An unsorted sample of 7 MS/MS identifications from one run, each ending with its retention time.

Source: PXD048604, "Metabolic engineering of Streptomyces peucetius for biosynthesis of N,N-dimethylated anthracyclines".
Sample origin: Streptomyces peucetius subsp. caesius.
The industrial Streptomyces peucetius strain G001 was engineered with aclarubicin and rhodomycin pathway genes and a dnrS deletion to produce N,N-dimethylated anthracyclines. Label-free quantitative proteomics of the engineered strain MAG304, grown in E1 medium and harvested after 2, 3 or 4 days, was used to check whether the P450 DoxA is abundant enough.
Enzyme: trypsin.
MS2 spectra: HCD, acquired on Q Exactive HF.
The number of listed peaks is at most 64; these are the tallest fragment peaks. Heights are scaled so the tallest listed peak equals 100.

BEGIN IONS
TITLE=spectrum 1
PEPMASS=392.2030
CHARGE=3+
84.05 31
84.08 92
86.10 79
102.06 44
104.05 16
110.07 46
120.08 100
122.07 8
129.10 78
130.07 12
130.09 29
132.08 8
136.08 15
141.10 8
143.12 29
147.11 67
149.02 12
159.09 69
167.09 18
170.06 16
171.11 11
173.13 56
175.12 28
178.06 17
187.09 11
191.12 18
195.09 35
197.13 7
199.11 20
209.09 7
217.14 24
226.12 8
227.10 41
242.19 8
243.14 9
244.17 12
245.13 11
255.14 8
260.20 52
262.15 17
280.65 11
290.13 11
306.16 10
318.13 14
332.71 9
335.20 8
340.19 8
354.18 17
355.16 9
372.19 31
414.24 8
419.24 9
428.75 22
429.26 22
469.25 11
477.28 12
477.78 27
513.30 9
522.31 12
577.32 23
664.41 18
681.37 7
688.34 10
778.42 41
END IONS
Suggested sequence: KNEPEWMLK (confidence 99%)
Interpreted peaks: 84.05 immonium E-H2O; 84.08 immonium K-NH3; 86.10 immonium L/I; 102.06 immonium E; 104.05 immonium M; 129.10 y1-H2O; 130.09 y1-NH3; 147.11 y1; 159.09 immonium W; 226.12 b2-NH3; 242.19 y2-H2O; 243.14 b2; 260.20 y2; 280.65 y4-NH3 2+; 354.18 b3-H2O; 355.16 b3-NH3; 372.19 b3; 469.25 b4; 577.32 y4; 688.34 y5-H2O
RT (min): 35.0

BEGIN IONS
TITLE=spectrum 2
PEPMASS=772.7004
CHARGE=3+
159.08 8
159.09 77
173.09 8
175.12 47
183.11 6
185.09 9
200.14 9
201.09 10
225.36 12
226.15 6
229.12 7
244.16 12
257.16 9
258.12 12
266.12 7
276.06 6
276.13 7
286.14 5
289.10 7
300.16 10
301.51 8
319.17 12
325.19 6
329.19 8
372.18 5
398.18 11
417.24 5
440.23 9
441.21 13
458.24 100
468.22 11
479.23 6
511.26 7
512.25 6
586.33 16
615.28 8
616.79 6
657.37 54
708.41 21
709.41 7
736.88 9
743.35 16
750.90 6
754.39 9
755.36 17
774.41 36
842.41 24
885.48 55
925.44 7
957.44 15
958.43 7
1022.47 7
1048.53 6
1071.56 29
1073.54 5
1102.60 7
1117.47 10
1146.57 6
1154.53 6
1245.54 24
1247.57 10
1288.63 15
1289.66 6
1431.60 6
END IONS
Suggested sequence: TTAGHFQVDC[+57.0215]QWIDAKPGER (confidence 99%)
Interpreted peaks: 159.09 immonium W; 173.09 int. TA; 175.12 y1; 185.09 b2-H2O; 200.14 int. AK; 226.15 int. KP; 229.12 int. ID; 276.06 int. DC[+57.0215]; 276.13 int. FQ; 289.10 int. C[+57.0215]Q; 300.16 int. IDA; 329.19 y6 2+; 372.18 b7 2+; 440.23 y4-H2O; 441.21 y4-NH3; 458.24 y4; 468.22 b5; 479.23 b9 2+; 586.33 y5; 615.28 b6; 657.37 y6; 743.35 b7; 754.39 y7-H2O; 755.36 y7-NH3; 842.41 b8; 885.48 y8; 957.44 b9; 1071.56 y9; 1117.47 b10; 1245.54 b11; 1431.60 b12
RT (min): 40.1

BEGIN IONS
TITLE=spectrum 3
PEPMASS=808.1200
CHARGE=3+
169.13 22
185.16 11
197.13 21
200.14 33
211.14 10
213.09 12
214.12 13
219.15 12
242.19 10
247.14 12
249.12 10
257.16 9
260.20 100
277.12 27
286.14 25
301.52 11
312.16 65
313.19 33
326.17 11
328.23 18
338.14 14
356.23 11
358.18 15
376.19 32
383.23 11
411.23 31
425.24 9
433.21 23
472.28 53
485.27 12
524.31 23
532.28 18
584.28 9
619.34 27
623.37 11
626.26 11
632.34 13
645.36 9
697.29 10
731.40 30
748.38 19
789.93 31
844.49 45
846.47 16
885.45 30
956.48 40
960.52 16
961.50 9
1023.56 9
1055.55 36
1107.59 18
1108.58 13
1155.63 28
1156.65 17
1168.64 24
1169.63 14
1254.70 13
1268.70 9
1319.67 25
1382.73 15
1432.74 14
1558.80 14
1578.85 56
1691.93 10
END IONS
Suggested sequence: AKGVEFVLPVDVLVAHEFPDLK (confidence 99%)
Interpreted peaks: 169.13 int. PV-CO; 197.13 int. PV; 200.14 b2; 211.14 int. LP; 213.09 int. PD; 219.15 int. FV-CO; 242.19 y2-H2O; 247.14 int. FV; 249.12 int. EF-CO; 257.16 b3; 260.20 y2; 277.12 int. EF; 286.14 int. GVE; 312.16 int. PVD; 326.17 int. PDL; 328.23 a4; 338.14 int. AHE; 356.23 b4; 358.18 int. VEF-H2O; 376.19 int. VEF; 411.23 int. PVDV; 425.24 int. LPVD; 433.21 int. GVEF; 472.28 y4; 485.27 b5; 524.31 int. PVDVL; 619.34 y5; 623.37 int. PVDVLV; 632.34 b6; 731.40 b7; 748.38 y6; 789.93 y14 2+; 844.49 b8; 846.47 y15 2+; 885.45 y7; 956.48 y8; 1055.55 y9; 1168.64 y10; 1254.70 b12; 1382.73 y12; 1578.85 y14; 1691.93 y15
RT (min): 66.0

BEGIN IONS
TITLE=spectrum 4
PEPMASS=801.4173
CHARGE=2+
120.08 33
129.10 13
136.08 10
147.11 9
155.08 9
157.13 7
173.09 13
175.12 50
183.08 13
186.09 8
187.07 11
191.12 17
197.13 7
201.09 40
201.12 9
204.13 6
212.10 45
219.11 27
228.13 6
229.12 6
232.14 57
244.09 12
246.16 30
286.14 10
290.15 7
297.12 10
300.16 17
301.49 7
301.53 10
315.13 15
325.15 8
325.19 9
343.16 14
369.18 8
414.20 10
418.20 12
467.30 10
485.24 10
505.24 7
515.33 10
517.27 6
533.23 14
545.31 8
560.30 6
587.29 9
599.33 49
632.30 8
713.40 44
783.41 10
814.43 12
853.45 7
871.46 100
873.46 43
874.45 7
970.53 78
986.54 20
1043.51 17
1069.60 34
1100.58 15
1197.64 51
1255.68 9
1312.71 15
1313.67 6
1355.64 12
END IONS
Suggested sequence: FAAGGEVVGTPVVADGR (confidence 99%)
Interpreted peaks: 120.08 immonium F; 175.12 y1; 186.09 int. AGG; 187.07 int. GE; 191.12 a2; 197.13 int. PV; 201.12 int. EV-CO; 219.11 b2; 229.12 int. EV; 232.14 y2; 244.09 int. GGE; 290.15 b3; 315.13 int. AGGE; 343.16 int. GGEV; 418.20 y4; 505.24 a6; 517.27 y5; 533.23 b6; 632.30 b7; 713.40 y7; 814.43 y8; 853.45 y9-H2O; 871.46 y9; 970.53 y10; 1069.60 y11; 1255.68 b14
RT (min): 40.0

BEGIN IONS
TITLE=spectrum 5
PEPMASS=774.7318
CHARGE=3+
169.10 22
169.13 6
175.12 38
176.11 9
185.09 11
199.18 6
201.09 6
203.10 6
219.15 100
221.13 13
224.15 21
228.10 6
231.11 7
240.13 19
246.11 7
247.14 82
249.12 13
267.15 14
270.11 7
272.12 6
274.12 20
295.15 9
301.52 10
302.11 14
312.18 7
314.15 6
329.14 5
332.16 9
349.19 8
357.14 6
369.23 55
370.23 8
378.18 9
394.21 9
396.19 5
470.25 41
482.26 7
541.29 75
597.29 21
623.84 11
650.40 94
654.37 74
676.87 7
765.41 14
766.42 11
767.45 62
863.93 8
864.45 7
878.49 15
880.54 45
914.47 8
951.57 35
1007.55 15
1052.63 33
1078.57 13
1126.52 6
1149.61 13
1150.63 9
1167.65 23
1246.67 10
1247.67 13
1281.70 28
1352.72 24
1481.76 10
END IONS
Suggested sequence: VFFTTSGTEANDTALLLATGHR (confidence 99%)
Interpreted peaks: 175.12 y1; 185.09 int. TT-H2O; 201.09 int. EA; 203.10 int. TT; 219.15 a2; 221.13 int. FT-CO; 228.10 int. TSG-H2O; 231.11 int. FT-H2O; 246.11 int. TSG; 247.14 b2; 249.12 int. FT; 267.15 int. FF-CO; 295.15 int. FF; 312.18 y2; 378.18 int. FFT-H2O; 394.21 b3; 396.19 int. FFT; 470.25 y4; 541.29 y5; 654.37 y6; 676.87 y13 2+; 767.45 y7; 863.93 y17 2+; 880.54 y8; 914.47 y18 2+; 951.57 y9; 1052.63 y10; 1150.63 y11-NH3; 1167.65 y11; 1281.70 y12; 1352.72 y13; 1481.76 y14
RT (min): 55.5

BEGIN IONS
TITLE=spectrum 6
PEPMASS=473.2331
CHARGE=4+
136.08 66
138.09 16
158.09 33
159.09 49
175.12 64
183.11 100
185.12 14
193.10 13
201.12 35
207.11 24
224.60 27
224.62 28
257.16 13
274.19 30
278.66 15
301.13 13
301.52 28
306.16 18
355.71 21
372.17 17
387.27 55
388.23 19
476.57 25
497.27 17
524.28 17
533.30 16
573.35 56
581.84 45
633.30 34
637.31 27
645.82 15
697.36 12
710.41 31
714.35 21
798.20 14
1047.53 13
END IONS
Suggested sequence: EVAYHQDHAEHWLVR (confidence 99%)
Interpreted peaks: 136.08 immonium Y; 158.09 y1-NH3; 159.09 immonium W; 175.12 y1; 201.12 a2; 257.16 y2-NH3; 274.19 y2; 278.66 y4-NH3 2+; 301.13 int. YH; 355.71 y5 2+; 372.17 int. AYH; 387.27 y3; 476.57 y11 3+; 524.28 y8 2+; 573.35 y4; 637.31 y10-NH3 2+; 645.82 y10 2+; 710.41 y5; 714.35 y11 2+
RT (min): 30.9

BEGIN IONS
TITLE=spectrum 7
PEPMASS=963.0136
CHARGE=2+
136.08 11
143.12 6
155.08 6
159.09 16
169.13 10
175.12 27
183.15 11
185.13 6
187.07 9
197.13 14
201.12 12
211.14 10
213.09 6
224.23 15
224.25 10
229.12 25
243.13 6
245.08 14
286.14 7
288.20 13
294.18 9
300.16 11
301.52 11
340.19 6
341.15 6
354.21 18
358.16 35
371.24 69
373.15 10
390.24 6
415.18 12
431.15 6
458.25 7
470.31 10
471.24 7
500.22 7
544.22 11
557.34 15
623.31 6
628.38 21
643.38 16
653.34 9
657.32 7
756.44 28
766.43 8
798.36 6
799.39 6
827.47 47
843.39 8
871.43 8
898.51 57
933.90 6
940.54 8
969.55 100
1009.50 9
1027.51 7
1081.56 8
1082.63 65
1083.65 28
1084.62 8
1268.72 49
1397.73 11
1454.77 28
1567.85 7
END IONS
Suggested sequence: LDELGEWLAAAQASVPVR (confidence 99%)
Interpreted peaks: 159.09 immonium W; 169.13 int. VP-CO; 175.12 y1; 185.13 int. LA; 187.07 int. GE; 197.13 int. VP; 201.12 a2; 229.12 b2; 243.13 int. EL; 245.08 int. DE; 300.16 int. ELG; 354.21 y3-NH3; 358.16 b3; 371.24 y3; 373.15 int. GEW; 415.18 int. DELG; 470.31 y4; 471.24 b4; 557.34 y5; 628.38 y6; 756.44 y7; 827.47 y8; 843.39 b7; 898.51 y9; 969.55 y10; 1009.50 b9-H2O; 1027.51 b9; 1082.63 y11; 1268.72 y12; 1454.77 y14; 1567.85 y15
RT (min): 66.3